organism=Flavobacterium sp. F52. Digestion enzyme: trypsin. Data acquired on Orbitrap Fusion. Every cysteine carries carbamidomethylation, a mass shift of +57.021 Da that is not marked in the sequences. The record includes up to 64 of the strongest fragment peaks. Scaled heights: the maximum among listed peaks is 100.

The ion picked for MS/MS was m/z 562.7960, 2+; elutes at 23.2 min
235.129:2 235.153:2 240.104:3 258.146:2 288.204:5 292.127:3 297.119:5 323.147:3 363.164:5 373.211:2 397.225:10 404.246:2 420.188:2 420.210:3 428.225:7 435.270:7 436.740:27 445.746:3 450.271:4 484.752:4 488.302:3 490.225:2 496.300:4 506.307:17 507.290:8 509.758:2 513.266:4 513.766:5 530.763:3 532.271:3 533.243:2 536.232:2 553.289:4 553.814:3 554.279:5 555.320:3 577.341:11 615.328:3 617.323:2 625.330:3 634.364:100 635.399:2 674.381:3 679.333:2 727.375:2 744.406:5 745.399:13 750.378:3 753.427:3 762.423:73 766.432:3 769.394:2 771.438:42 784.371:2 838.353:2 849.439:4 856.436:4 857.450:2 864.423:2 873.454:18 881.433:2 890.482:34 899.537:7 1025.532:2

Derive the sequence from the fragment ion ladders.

At charge 2+, a precursor m/z of 562.7960 gives a neutral mass of 1123.577 Da.

From the C-terminus, the y series, with water plus one proton (19.018) as its origin:
y2 288.204: +269.186 = possibly L/I + R
y3 435.270: +147.066 = F
y4 506.307: +71.037 = A
y5 577.341: +71.034 = A
y6 634.364: +57.023 = G
y7 762.423: +128.059 = Q
y8 890.482: +128.059 = Q
MH+ - last y ion: 234.10 = possibly A + Y, or F + S, or H + P

Result: <234.10>QQGAAF<269.186>, incomplete where a mass is shown.

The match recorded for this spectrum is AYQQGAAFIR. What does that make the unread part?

The gap of 234.10 is AY, calculated 234.100.
The gap of 269.186 is IR, calculated 269.185.
Peptide mass: 1123.577 Da (calculated).

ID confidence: very high
Peak annotations: {"634.364": "y6", "762.423": "y7", "890.482": "y8", "873.454": "y8-NH3", "506.307": "y4", "745.399": "y7-NH3", "577.341": "y5", "435.270": "y3", "363.164": "b3", "288.204": "y2", "554.279": "p-NH3^2", "292.127": "int. YQ", "445.746": "y8^2", "420.188": "int. YQQ"}